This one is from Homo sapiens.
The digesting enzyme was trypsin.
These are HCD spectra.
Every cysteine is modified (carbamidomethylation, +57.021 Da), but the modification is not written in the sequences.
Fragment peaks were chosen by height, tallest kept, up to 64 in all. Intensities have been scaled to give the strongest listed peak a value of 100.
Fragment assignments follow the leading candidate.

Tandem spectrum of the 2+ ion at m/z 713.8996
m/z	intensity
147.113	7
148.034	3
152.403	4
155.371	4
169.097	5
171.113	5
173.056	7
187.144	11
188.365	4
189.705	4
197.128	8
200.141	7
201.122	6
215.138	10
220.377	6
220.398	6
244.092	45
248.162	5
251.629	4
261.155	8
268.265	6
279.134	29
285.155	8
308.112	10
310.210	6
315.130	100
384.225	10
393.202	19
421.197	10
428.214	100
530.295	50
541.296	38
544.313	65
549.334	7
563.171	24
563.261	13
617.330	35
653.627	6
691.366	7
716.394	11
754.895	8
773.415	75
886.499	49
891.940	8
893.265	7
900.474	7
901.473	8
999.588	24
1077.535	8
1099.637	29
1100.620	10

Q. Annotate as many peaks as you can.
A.
147.11: y1 +K
261.16: y2 +N
530.30: y5 +PTA
617.33: y6 +S
716.39: y7 +V
773.42: y8 +G
886.50: y9 +L
999.59: y10 +I
173.06: b1 +(+43.01)-E
244.09: b2 +A
315.13: b3 +A
428.21: b4 +L
541.30: b5 +I
171.11: int LG

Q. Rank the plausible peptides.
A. (+43.01)-EAALILGVSPTANK
Confidence: 99%
Alternative assignments: none in contention